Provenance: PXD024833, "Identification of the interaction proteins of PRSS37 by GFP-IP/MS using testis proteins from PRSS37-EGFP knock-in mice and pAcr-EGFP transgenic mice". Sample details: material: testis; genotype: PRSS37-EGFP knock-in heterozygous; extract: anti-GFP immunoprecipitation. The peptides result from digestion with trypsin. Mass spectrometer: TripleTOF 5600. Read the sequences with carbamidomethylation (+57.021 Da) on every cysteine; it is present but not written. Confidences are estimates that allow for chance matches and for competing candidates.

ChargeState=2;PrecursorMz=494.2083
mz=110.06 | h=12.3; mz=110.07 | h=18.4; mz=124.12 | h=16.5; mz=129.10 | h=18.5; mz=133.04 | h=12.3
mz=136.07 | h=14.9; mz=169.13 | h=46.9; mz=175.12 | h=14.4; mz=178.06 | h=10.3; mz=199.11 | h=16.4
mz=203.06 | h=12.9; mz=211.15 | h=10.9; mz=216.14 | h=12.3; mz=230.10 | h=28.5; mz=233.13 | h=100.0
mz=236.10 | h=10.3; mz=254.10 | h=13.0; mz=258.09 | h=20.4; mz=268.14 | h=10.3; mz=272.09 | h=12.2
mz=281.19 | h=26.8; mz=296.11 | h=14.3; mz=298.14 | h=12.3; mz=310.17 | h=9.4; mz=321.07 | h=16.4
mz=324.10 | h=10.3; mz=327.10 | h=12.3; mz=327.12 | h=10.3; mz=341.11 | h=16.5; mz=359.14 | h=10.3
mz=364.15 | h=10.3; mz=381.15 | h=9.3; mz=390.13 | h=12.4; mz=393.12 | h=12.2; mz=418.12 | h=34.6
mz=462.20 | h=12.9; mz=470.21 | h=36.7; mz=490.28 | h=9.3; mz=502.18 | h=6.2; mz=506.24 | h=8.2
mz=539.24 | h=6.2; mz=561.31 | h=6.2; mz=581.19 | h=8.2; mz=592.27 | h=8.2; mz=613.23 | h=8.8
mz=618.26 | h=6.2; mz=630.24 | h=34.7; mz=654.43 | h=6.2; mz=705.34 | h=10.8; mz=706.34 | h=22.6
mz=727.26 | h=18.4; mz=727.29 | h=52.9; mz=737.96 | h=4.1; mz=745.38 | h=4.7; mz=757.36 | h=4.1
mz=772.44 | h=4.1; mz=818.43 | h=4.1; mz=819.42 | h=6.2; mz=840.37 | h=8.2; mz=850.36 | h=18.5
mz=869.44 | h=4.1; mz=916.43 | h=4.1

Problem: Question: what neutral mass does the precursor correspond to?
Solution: 986.402 Da; that is (m/z − 1.00728) times 2.

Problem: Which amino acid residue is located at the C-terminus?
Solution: Residue: lysine (K).

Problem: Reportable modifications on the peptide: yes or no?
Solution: Yes, it is modified: oxidation on M1.

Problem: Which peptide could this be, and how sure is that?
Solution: M[+15.9949]LPCCYK, 99%

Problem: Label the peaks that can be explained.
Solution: 310.17 [y2], 470.21 [y3], 630.24 [y4], 727.29 [y5], 364.15 [y5 2+], 840.37 [y6], 129.10 [y1-H2O], 233.13 [a2], 418.12 [int PCC], 133.04 [immonium C(cam)], 136.07 [immonium Y]

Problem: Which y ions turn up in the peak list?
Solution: y2, y3, y4, y5 and y6.

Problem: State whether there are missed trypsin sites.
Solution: It has none.

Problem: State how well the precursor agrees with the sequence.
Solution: Taking 494.2085 as the calculated m/z, the error equals -0.3 ppm.

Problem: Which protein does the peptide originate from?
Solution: Ornithine decarboxylase antizyme 3 (Oaz3, Q9R109), residues 49 to 55 (shared; other genes: 1).